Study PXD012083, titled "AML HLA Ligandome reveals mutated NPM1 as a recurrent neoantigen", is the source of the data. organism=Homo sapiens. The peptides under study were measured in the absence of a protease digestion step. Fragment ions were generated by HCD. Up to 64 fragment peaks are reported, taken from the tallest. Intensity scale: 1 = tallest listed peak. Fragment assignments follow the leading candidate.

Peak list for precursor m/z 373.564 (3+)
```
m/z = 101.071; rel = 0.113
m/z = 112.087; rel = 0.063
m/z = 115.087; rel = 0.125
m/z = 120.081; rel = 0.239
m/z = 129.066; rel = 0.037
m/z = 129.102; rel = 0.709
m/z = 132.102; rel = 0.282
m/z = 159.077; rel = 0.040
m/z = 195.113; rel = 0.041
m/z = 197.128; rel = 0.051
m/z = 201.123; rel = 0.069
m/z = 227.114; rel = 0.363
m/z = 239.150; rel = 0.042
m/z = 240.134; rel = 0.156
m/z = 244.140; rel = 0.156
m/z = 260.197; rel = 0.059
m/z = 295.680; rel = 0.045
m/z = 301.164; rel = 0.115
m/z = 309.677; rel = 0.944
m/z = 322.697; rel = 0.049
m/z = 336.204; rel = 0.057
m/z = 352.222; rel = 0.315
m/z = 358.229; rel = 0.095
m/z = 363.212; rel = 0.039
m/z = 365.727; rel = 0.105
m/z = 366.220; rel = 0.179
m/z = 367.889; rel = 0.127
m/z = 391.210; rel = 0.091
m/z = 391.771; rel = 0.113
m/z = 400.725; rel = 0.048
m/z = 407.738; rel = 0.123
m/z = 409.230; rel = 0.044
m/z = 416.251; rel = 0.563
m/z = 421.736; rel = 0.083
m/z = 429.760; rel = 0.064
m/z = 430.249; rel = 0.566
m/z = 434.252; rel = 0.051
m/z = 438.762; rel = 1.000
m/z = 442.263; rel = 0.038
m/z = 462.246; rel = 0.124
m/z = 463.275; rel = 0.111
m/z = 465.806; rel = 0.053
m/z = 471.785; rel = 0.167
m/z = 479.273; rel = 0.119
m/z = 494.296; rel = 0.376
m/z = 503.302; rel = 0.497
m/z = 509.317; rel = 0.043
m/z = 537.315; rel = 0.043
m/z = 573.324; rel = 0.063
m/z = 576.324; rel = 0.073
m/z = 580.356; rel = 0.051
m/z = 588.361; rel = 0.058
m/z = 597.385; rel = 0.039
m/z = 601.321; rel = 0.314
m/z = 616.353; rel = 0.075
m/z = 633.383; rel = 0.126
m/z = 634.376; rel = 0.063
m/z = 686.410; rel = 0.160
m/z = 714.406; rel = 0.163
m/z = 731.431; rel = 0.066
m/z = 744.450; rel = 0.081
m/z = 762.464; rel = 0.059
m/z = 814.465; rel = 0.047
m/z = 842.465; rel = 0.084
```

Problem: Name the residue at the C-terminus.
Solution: Leucine or isoleucine, L/I.

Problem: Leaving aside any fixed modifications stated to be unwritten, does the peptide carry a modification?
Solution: Nope.

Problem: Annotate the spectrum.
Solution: 309.68 [b5++]; 430.25 [b7++]; 494.30 [b8++]; 227.11 [b2-NH3]; 601.32 [b5-NH3]; 132.10 [y1]; 120.08 [imm(F)]; 366.22 [b6++]; 714.41 [b6-NH3]; 244.14 [b2]; 367.89 [prec-NH3+++]; 462.25 [b4]; 301.16 [b5-NH3++]; 101.07 [imm(Q)]; 391.21 [b3]; 842.47 [b7-NH3]; 421.74 [b7-NH3++]; 731.43 [b6]; 429.76 [y7-NH3++]; 112.09 [imm(R-NH3)]; 260.20 [y2]; 434.25 [a4]; 363.21 [a3]

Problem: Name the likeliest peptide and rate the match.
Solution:
1. SRFARLQKL | 0.99

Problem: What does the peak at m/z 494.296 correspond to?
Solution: Ion b8++ is the peak at m/z 494.296: the first 8 residues (SRFARLQK), charge 2+.

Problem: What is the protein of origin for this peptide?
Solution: 3-hydroxy-3-methylglutaryl-coenzyme A reductase (HMGCR, P04035), residues 626 to 634.

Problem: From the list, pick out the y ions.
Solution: y1 and y2.